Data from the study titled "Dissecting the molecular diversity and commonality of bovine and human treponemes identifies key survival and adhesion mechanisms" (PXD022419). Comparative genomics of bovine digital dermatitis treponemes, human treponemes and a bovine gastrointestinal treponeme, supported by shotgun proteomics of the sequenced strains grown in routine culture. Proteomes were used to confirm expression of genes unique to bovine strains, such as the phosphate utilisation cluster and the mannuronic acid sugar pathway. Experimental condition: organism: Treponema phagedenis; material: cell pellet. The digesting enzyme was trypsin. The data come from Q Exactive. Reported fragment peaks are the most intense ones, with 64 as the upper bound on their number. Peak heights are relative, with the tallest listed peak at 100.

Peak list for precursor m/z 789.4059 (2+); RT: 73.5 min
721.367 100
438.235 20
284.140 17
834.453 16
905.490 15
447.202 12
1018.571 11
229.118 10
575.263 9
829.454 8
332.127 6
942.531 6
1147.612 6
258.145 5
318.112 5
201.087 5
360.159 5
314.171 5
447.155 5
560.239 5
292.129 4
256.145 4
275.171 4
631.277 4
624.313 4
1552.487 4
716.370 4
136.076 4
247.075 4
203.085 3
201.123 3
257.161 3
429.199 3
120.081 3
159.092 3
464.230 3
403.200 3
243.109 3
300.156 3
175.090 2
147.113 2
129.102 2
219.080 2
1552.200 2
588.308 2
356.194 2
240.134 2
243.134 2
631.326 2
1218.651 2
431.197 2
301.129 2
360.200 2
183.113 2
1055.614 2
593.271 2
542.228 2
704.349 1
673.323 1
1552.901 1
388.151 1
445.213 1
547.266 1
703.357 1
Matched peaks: y1 = 147.113, y2 = 275.171, y3 = 438.235, y4 = 624.313, y5 = 721.367, y6 = 834.453, y7 = 905.490, y8 = 1018.571, y9 = 1147.612, y10 = 1218.651, b2 = 229.118, b3 = 360.159, b4 = 431.197, b5 = 560.239, b6 = 673.323, y1-H2O = 129.102, y2-H2O = 257.161, y2-NH3 = 258.145, b5-H2O = 542.228, a2 = 201.123, a4 = 403.200, int MA-CO = 175.090, int AE = 201.087, int MA = 203.085, int DM-CO = 219.080, int EL = 243.134, int DM = 247.075, int PW-CO = 256.145, int PW = 284.140, int YQ = 292.129, int AEL = 314.171, int DMA = 318.112, int MAE = 332.127, int MAEL = 445.213, int DMAE = 447.155, int PWY = 447.202, int PWYQ = 575.263, Y immonium = 136.076, W immonium = 159.092
ID: LDMAELAIPWYQK
Est. probability: 0.99
Mods: none; Elemental formula: C74H112N16O20S; Monoisotopic mass: 1576.7960 Da; Intensity explained: 83%; Backbone bonds with an ion: 11 of 12; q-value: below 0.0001; From protein: TPR repeat-containing protein TP_0095 (FUT82_03915, A0A0B7GRR9); Residues: 416-428; Neutral mass: 1576.797 Da